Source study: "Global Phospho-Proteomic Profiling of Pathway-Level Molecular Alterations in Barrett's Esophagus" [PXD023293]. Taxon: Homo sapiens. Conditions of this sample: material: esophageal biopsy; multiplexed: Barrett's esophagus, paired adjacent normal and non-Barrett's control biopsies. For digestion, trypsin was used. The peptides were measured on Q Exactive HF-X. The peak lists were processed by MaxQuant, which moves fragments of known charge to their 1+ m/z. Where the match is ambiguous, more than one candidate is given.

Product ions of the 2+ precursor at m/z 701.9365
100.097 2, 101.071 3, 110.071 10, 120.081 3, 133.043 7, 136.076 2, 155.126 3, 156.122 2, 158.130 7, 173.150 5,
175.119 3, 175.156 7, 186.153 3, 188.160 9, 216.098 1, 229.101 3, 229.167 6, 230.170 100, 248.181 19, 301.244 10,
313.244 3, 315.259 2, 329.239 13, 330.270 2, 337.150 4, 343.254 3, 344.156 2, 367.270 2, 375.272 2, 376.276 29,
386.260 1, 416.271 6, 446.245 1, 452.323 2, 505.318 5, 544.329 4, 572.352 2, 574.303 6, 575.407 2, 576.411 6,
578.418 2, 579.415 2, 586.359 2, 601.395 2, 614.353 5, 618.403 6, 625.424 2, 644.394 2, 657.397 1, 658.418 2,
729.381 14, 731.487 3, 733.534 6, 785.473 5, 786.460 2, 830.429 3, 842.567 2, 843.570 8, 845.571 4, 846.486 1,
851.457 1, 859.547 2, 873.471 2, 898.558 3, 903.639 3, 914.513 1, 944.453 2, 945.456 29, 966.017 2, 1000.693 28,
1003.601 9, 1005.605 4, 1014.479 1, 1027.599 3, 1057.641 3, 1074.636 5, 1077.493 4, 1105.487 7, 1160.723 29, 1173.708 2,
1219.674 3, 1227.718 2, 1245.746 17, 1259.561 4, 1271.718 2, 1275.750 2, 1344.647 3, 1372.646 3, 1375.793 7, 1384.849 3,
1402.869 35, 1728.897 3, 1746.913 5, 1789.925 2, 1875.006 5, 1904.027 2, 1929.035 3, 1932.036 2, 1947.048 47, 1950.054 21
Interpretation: (tmt)-VSQQILEK(tmt) (confidence 0.90)
Modifications: a TMT 6/10/11-plex tag on the N-terminus and a TMT 6/10/11-plex tag on K8
Formula: C57[13C]8H113N13[15N]2O18
Precursor error: -0.9 ppm
Share of listed intensity explained: 34%
Backbone bonds with an ion: 7 of 7
Neutral mass: 1401.858 Da
Order not fixed by the main ion series: none
Fragment matches: 101.071 = imm Q, 230.170 = tag ion, 301.244 = a_1, 329.239 = b_1, 376.276 = y_1, 416.271 = b_2, 505.318 = y_2, 544.329 = b_3, 618.403 = y_3, 731.487 = y_4, 785.473 = b_5, 859.547 = y_5, 898.558 = b_6, 1027.599 = b_7, 1074.636 = y_7, 1402.869 = prec